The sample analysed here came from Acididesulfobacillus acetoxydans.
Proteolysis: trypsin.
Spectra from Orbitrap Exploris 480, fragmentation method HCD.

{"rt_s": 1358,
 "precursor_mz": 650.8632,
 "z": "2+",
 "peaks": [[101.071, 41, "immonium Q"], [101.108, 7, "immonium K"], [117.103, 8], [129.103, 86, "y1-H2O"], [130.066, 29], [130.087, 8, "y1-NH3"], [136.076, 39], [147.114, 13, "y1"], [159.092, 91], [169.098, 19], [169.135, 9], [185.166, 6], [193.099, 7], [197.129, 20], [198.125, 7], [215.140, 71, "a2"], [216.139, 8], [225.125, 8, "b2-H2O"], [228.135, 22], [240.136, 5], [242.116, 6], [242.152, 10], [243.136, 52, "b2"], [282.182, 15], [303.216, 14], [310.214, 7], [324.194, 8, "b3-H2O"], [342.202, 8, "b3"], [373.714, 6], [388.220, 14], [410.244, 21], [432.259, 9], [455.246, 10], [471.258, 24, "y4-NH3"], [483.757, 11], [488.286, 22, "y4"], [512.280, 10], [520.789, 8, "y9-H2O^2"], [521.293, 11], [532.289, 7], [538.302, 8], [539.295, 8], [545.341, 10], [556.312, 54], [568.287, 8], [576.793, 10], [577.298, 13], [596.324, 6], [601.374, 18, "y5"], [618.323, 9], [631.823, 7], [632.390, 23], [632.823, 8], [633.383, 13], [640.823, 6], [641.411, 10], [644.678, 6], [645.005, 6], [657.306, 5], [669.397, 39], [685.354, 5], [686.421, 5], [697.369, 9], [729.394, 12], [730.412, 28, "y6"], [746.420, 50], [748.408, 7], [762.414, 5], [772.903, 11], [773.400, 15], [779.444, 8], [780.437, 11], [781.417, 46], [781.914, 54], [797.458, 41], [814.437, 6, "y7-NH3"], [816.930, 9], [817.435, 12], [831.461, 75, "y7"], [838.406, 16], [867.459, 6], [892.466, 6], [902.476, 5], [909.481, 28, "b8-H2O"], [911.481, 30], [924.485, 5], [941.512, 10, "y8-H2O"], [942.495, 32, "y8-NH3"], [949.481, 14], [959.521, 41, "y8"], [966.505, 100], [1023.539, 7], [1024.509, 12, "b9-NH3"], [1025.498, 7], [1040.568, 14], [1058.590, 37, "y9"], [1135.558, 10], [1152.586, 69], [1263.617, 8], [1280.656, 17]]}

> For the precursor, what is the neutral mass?
1299.712 Da; that is (m/z − 1.00728) times 2.

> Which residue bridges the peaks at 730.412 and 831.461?
Observed 101.049, residue mass 101.048, matched to threonine (T).

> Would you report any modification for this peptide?
None to report.

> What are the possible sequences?
EIVQTEINNLK [99%]
Further peaks fit a co-eluting peptide: KSTAPALQWGYNSLERK, charge 3, m/z 650.35; its peaks: 303.216 [y2], 388.220 [b4], 432.259 [y3], 545.341 [y4], 556.312 [b6], 669.397 [b7], 746.420 [y6], 797.458 [b8], 966.505 [y8], 1152.586 [y9]